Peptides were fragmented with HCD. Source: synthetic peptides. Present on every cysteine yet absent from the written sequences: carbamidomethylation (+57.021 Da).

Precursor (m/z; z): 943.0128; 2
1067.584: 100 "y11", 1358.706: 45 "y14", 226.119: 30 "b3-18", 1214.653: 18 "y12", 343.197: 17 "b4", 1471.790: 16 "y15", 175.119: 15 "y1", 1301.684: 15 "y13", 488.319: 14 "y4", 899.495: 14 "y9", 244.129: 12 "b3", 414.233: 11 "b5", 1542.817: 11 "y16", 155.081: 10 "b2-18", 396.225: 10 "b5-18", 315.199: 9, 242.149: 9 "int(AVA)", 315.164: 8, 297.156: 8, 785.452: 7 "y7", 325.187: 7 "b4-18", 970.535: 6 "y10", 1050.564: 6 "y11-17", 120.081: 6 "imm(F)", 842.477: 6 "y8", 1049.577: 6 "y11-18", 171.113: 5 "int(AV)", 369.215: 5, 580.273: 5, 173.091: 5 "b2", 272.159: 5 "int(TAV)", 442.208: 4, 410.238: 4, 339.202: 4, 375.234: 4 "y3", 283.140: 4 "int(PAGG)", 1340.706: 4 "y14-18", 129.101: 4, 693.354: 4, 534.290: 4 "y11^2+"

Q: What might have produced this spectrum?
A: ATAVALGSFPAGGPAELSLR
P(correct): 99%

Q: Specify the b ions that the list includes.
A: b2, b3, b4 and b5.

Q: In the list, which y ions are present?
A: y1, y3, y4, y7, y8, y9, y10, y11, y12, y13, y14, y15 and y16.

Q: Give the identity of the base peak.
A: The annotation at m/z 1067.584 is y11, which stands for the last 11 residues (PAGGPAELSLR), charge 1+.